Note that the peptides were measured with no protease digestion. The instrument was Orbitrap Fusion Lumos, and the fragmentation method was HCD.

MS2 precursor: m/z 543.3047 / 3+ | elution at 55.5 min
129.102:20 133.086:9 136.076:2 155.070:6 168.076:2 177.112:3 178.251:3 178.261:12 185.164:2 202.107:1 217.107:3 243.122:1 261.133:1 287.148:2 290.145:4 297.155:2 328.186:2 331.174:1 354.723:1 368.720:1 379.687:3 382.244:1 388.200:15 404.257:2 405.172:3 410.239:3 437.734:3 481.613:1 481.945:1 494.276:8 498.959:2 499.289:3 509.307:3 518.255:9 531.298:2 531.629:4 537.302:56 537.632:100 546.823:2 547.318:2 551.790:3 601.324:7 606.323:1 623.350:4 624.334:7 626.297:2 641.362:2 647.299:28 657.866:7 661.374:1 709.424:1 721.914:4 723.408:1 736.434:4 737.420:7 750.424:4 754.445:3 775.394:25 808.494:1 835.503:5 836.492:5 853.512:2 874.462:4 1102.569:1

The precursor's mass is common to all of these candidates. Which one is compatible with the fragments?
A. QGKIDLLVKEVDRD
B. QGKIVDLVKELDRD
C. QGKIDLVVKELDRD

B, sequence QGKIVDLVKELDRD. How many b and y ions match? 7 for A, 18 for B and 15 for C.

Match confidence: almost certain
What each peak is:
m/z 290.145: y2
m/z 405.172: y3
m/z 518.255: y4
m/z 647.299: y5
m/z 775.394: y6
m/z 388.200: y6(2+)
m/z 874.462: y7
m/z 437.734: y7(2+)
m/z 494.276: y8(2+)
m/z 1102.569: y9
m/z 551.790: y9(2+)
m/z 601.324: y10(2+)
m/z 657.866: y11(2+)
m/z 721.914: y12(2+)
m/z 481.613: y12(3+)
m/z 750.424: y13(2+)
m/z 641.362: b6
m/z 754.445: b7
m/z 853.512: b8
m/z 379.687: y6-17(2+)
m/z 168.076: b2-18
m/z 297.155: b3-17
m/z 410.239: b4-17
m/z 509.307: b5-17
m/z 623.350: b6-18
m/z 624.334: b6-17
m/z 736.434: b7-18
m/z 737.420: b7-17
m/z 368.720: b7-18(2+)
m/z 835.503: b8-18
m/z 836.492: b8-17
m/z 546.823: b10-18(2+)
m/z 547.318: b10-17(2+)
m/z 661.374: b12-17(2+)
m/z 537.302: parent-18(3+)
m/z 537.632: parent-17(3+)
m/z 328.186: int IVD
m/z 481.945: y12(3+) 13C